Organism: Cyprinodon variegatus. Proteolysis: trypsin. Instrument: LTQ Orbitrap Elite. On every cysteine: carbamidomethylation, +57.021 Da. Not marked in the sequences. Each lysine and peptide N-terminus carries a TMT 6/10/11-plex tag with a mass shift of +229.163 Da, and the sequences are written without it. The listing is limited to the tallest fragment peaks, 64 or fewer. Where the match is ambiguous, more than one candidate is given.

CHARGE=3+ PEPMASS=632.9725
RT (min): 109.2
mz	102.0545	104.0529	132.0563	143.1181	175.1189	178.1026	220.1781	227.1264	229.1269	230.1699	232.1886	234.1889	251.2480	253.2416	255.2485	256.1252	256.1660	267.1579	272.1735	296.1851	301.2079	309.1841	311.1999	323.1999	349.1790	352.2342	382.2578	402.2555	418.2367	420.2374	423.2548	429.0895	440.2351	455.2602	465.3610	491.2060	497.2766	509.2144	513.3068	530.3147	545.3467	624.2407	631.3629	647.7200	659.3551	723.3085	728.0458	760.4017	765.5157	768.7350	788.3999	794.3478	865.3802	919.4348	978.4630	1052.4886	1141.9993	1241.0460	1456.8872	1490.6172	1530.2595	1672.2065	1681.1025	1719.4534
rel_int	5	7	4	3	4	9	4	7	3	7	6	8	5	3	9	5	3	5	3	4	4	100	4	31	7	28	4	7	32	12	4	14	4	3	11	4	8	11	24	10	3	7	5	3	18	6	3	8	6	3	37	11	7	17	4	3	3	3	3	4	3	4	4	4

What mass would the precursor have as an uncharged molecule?
Applying (m/z − 1.00728) × 3 yields 1895.896 Da.

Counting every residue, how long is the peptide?
15 residues in total.

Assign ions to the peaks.
y1 (175.1189) | y4 (509.2144) | y5 (624.2407) | y6 (723.3085) | y7 (794.3478) | y8 (865.3802) | y9 (978.4630) | b1 (301.2079) | b2 (402.2555) | b3 (530.3147) | b4 (659.3551) | b5 (788.3999) | b6 (919.4348) | y4-H2O (491.2060) | a4 (631.3629) | a5 (760.4017) | int. LAA (256.1660) | E immonium (102.0545) | M immonium (104.0529) | tag ion (230.1699)

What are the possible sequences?
ATQEEMLAAVDSCSR
Conf.: 99%

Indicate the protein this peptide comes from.
Methylmalonate-semialdehyde/malonate-semialdehyde dehydrogenase [acylating], mitochondrial (A0A3Q2EJU0), residues 65 to 79.

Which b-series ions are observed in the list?
b1, b2, b3, b4, b5 and b6.

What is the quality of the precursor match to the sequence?
+1.9 ppm, based on a calculated m/z of 632.9713.

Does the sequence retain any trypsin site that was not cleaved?
Missed sites: 0.